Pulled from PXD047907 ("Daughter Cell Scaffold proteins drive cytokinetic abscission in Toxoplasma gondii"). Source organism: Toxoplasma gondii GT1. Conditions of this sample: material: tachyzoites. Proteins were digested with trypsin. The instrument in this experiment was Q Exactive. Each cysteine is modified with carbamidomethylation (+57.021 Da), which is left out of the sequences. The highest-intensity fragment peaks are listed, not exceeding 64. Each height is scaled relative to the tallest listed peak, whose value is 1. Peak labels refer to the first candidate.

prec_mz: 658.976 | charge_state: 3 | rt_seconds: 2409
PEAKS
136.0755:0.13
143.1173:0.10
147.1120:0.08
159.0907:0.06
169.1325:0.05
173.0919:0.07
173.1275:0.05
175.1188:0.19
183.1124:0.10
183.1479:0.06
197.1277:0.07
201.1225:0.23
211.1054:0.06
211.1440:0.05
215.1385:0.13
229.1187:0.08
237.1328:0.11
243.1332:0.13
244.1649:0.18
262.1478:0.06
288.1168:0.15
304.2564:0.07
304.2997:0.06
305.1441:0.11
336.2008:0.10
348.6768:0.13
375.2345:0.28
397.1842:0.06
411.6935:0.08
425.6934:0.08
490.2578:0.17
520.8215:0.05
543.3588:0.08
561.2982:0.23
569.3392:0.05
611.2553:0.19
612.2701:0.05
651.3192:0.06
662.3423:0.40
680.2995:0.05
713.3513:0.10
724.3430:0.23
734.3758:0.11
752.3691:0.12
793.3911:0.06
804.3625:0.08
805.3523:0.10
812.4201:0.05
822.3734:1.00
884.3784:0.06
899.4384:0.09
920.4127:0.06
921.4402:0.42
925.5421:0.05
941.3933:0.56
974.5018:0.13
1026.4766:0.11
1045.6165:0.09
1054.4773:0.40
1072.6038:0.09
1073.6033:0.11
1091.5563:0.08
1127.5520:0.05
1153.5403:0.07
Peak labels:
y1 +R 175.1188
y2 +S 262.1478
y3 +L 375.2345
y4 +D 490.2578
y5 +A 561.2982
y6 +T 662.3423
y7 +C 822.3734
y7^2+ 411.6935
y8 +V 921.4402
y10 +GL 1091.5563
b2 +VH 237.1328
b3 +V 336.2008
b5 +CD 611.2553
b6 +I 724.3430
b7 +C 884.3784
b8 +G 941.3933
b9 +L 1054.4773
b10 +V 1153.5403
y7-H2O 804.3625
y7-NH3 805.3523
a9 1026.4766
internal TA 173.0919
internal LS-CO 173.1275
internal LS-H2O 183.1124
internal LS 201.1225
internal DI 229.1187
internal TAD 288.1168
Proposed peptide: VHVCDICGLVCTADLSR
Chance of being right: 99%
Modified residues: only the fixed ones; Calculated monoisotopic mass: 1973.9121 Da; Explained intensity: 65%; Bond coverage: 14 of 16; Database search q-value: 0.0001; Source protein: DNA-directed RNA polymerase subunit beta (TGGT1_258210, A0A125YPG5); Residues: 1199-1215; Species: Toxoplasma gondii; Observed mass: 1973.906 Da